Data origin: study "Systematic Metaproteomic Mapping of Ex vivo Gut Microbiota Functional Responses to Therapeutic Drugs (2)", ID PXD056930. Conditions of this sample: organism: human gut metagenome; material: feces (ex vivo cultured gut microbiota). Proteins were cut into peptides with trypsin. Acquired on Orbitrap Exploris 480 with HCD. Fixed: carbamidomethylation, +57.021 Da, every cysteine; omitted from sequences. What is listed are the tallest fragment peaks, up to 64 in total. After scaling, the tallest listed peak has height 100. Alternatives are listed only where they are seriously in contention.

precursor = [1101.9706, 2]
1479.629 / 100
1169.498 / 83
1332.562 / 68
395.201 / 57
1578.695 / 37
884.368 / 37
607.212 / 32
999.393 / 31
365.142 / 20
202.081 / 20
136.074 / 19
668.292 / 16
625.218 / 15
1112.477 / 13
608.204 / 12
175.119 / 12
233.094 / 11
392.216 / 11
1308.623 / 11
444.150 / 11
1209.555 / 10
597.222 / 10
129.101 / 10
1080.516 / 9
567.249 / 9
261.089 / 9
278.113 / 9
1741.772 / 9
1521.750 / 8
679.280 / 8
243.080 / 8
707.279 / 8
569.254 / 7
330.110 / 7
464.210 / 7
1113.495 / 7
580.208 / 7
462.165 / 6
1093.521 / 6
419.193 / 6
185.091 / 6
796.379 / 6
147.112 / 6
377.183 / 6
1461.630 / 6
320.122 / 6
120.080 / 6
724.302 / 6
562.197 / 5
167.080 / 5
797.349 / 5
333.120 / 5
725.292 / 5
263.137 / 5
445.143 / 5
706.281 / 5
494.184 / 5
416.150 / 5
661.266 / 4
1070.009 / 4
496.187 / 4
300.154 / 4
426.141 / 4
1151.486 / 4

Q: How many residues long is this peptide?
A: It contains 19 residues.

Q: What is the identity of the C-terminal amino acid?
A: R, that is, arginine.

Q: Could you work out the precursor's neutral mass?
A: It comes to 2201.927 Da, via (m/z − 1.00728) × 2.

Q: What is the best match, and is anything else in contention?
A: EMSNYVFYGLDSETGDGYR (very strong, 99%)

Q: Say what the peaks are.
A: 175.119 = y1, 395.201 = y3, 567.249 = y5, 668.292 = y6, 884.368 = y8, 999.393 = y9, 1112.477 = y10, 1169.498 = y11, 1332.562 = y12, 1479.629 = y13, 1578.695 = y14, 1741.772 = y15, 261.089 = b2, 462.165 = b4, 625.218 = b5, 1151.486 = y11-H2O, 1461.630 = y13-H2O, 243.080 = b2-H2O, 330.110 = b3-H2O, 444.150 = b4-H2O, 607.212 = b5-H2O, 608.204 = b5-NH3, 706.281 = b6-H2O, 233.094 = a2, 320.122 = a3, 202.081 = internal-SN, 263.137 = internal-YV, 278.113 = internal-NY, 333.120 = internal-MSN, 365.142 = internal-SNY, 464.210 = internal-SNYV, 120.080 = imm(F), 136.074 = imm(Y)

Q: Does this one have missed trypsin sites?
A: None present.

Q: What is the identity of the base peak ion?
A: The peak at m/z 1479.629 comes from y13, that is, the last 13 residues (FYGLDSETGDGYR), charge 1+.

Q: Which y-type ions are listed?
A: y1, y3, y5, y6, y8, y9, y10, y11, y12, y13, y14 and y15.